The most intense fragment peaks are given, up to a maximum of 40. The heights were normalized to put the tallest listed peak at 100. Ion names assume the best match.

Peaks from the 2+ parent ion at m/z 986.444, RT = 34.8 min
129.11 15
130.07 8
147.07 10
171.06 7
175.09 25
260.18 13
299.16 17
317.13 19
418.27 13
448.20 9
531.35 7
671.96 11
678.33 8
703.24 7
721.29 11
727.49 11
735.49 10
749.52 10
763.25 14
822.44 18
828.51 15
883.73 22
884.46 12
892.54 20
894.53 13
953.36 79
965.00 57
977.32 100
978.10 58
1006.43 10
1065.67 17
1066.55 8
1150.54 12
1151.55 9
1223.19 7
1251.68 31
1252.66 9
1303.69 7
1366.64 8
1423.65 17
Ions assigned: y1 +K 147.07 | y2 +L 260.18 | y4 +GT 418.27 | y6 +ME 678.33 | y7 +G 735.49 | y8 +S 822.44 | y10 +KD 1065.67 | y11 +W 1251.68 | y12 +D 1366.64 | y13 +G 1423.65 | y14(2+) +T 763.25 | y15(2+) +M 828.51 | y16(2+) +Q 892.54 | b3 +STQ 317.13 | b4 +M 448.20 | b7 +TGD 721.29 | b10 +WKD 1150.54 | y1-H2O 129.11 | b2-H2O 171.06 | b3-H2O 299.16 | b5-H2O 531.35 | b7-H2O 703.24 | precursor-H2O(2+) 977.32 | y10 iso1 1066.55 | b10 iso1 1151.55 | y11 iso1 1252.66
Putative IDs:
* STQMTGDWKDSGMEGTLK [99%]
PTMs: none | Elemental formula: C81H130N22O31S2 | Calculated mass: 1970.8714 Da | Matched intensity: 56% | Bonds covered: 13 of 17 | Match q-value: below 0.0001 | From protein: Apoptosis-stimulating of p53 protein 1 (Ppp1r13b, Q62415) | Position in protein: 401-418 | Species: Mus musculus | Measured neutral mass: 1970.873 Da | Order not fixed by the main ion series: S1-T2, K9-D10, M13-E14, G15-T16

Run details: Origin (species): Mus musculus. The sample: strain: TX1072 female embryonic stem cell line or derived clone; material: embryonic stem cell nuclear extract; extract: anti-FLAG immunoprecipitation, on-bead digest. Digest: trypsin. Which instrument and fragmentation? Orbitrap Fusion and HCD. Fragment masses are of low resolution, good to about 0.5 m/z.